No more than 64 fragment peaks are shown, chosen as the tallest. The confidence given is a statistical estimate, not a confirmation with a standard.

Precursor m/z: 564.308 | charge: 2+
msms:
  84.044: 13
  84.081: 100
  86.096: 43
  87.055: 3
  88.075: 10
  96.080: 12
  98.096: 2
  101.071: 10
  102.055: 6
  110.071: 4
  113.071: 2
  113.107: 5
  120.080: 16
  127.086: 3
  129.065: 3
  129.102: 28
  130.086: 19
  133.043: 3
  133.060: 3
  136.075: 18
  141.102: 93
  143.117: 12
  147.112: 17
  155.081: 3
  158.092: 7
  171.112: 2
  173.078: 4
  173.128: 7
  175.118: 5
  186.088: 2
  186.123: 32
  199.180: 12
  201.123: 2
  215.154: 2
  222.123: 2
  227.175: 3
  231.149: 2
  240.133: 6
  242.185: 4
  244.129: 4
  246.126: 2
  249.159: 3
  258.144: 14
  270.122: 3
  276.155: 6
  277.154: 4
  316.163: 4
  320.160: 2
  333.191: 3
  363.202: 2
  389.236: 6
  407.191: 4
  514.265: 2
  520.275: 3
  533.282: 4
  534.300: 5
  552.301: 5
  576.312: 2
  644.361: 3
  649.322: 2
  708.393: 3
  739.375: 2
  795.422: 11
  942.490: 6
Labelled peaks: 147.112 (y1); 276.155 (y2); 389.236 (y3); 552.301 (y4); 708.393 (y6); 795.422 (y7); 942.490 (y8); 186.123 (b1); 333.191 (b2); 576.312 (b5); 739.375 (b6); 129.102 (y1-H2O); 130.086 (y1-NH3); 258.144 (y2-H2O); 316.163 (b2-NH3); 244.129 (int(SGV)); 320.160 (int(GVY)); 407.191 (int(SGVY)); 84.044 (imm E-H2O); 84.081 (imm K-NH3); 86.096 (imm L/I); 102.055 (imm E); 120.080 (imm F); 136.075 (imm Y)
Peptide: [+57.0215]-KFSGVYLEK
ID confidence: 0.85
Modifications: carbamidomethylation on the N-terminus
Theoretical neutral mass: 1126.6023 Da
Matched intensity: 58%
Bond coverage: 7 of 8
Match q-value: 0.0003
Observed mass: 1126.601 Da

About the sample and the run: Sample details: genotype: wild type. The digesting enzyme was trypsin. Fragmentation = HCD.